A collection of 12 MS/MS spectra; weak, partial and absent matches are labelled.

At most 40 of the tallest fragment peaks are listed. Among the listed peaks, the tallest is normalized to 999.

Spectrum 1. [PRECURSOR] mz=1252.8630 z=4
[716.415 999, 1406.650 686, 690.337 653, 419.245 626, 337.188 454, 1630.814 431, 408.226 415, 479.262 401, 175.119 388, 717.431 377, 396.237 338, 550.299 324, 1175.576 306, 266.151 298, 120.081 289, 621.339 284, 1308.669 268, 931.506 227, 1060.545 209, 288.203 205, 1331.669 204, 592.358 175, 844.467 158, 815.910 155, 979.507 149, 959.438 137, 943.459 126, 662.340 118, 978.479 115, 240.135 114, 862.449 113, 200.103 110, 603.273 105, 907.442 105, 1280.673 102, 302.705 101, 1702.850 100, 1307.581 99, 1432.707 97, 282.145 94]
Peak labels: none
Possible peptides: unknown
Precursor neutral mass: 5007.423 Da

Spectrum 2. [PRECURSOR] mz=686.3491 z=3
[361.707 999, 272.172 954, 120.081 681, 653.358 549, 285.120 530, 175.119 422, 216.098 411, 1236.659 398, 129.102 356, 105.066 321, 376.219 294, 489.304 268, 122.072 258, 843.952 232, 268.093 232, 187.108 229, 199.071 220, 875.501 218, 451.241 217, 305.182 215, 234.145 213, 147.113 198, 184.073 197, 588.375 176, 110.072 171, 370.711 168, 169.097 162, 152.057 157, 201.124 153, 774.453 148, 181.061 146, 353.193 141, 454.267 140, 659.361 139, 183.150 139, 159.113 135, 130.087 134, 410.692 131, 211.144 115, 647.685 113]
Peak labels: none
Possible peptides: none found
Precursor neutral mass: 2056.025 Da

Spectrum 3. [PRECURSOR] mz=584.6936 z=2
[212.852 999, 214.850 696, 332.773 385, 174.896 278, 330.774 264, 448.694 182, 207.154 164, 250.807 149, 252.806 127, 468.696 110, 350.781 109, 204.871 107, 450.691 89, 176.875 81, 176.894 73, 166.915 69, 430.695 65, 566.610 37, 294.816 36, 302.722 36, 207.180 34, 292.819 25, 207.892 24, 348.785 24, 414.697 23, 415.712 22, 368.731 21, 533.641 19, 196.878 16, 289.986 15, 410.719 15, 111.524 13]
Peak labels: none
Possible peptides: unassigned
Precursor neutral mass: 1167.373 Da

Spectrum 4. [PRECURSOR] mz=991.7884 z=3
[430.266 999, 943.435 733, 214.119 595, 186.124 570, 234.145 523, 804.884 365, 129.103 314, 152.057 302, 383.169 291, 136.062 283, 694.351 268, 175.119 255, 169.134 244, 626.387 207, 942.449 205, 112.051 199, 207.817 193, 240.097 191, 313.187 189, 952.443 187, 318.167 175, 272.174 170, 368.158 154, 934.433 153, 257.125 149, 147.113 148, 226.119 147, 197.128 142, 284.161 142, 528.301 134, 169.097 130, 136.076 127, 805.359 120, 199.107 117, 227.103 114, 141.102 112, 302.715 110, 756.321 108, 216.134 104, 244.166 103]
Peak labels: none
Possible peptides: no confident match
Precursor neutral mass: 2972.343 Da

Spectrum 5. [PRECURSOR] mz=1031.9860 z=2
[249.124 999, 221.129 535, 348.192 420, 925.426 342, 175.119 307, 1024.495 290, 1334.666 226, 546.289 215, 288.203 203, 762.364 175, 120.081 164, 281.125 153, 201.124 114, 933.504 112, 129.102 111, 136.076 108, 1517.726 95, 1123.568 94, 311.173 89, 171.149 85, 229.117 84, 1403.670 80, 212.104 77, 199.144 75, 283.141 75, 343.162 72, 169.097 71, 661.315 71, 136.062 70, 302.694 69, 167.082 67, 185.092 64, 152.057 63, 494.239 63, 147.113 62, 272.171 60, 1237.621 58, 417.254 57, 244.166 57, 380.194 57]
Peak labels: none
Possible peptides: no confident match
Precursor neutral mass: 2061.957 Da

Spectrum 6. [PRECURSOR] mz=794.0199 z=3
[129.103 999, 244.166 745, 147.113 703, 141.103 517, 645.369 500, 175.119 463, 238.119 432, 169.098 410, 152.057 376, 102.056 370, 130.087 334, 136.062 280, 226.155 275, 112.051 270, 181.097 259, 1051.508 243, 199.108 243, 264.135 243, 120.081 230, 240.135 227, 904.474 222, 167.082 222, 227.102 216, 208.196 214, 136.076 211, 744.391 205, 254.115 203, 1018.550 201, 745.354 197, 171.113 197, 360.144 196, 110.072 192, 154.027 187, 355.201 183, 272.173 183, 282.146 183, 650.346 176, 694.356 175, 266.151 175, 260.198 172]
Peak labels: none
Possible peptides: no reliable match
Precursor neutral mass: 2379.038 Da

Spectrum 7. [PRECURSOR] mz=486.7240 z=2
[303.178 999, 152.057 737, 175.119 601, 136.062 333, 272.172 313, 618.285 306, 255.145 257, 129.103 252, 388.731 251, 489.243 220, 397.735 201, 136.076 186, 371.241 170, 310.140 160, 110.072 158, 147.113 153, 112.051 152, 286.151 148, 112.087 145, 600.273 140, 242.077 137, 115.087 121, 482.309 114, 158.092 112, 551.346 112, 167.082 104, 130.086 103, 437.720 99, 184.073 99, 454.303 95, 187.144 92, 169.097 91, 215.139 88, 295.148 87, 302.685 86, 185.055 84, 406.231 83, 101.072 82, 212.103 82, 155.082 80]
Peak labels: none
Possible peptides: not identified
Precursor neutral mass: 971.433 Da

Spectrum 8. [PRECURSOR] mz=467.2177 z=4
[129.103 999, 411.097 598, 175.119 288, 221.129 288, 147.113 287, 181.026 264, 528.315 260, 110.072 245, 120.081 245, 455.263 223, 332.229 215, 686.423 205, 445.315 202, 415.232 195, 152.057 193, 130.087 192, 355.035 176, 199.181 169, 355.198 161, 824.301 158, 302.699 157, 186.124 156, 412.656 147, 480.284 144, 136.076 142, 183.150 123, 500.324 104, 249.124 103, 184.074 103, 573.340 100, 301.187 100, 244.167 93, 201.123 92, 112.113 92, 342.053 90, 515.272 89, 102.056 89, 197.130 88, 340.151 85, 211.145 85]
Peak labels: none
Possible peptides: no confident match
Precursor neutral mass: 1864.842 Da

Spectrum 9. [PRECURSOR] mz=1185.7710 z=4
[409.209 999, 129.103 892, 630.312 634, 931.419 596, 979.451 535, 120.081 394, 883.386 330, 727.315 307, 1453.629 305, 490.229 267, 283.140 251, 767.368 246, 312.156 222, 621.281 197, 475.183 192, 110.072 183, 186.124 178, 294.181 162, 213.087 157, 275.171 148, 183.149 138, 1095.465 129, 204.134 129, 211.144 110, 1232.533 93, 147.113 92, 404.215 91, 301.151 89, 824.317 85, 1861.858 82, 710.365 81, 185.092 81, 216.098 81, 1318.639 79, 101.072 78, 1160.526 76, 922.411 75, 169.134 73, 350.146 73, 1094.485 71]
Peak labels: none
Possible peptides: unidentified
Precursor neutral mass: 4739.055 Da

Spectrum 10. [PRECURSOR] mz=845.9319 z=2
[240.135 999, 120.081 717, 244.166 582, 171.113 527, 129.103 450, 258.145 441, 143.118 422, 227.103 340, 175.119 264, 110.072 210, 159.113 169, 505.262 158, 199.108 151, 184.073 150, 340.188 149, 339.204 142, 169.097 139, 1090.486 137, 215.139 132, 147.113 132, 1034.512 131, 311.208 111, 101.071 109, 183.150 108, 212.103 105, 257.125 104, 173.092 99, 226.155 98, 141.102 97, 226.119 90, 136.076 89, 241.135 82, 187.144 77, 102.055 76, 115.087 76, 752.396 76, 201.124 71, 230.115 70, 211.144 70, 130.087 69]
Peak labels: none
Possible peptides: unknown
Precursor neutral mass: 1689.849 Da

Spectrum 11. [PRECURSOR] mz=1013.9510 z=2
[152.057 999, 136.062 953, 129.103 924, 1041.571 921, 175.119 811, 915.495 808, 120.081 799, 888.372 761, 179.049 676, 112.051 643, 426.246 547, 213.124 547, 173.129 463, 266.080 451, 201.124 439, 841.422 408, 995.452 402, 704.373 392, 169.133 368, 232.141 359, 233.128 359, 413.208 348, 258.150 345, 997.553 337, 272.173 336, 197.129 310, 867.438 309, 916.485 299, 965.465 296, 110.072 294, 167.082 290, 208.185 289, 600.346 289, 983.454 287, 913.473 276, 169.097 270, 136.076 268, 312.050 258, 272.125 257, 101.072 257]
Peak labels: none
Possible peptides: none found
Precursor neutral mass: 2025.887 Da

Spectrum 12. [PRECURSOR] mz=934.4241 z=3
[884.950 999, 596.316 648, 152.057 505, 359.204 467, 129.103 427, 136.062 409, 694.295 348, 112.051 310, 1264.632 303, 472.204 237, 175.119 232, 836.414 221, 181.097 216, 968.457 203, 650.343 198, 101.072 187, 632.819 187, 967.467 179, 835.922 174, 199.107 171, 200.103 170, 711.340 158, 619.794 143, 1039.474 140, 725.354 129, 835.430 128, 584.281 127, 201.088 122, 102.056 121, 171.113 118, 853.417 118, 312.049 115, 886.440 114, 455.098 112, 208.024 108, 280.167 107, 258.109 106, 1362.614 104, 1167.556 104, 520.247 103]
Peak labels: none
Possible peptides: unassigned
Precursor neutral mass: 2800.250 Da

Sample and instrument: The biological material was derived from Neurospora crassa. Proteolysis was carried out with trypsin. Mass spectrometer: Q Exactive.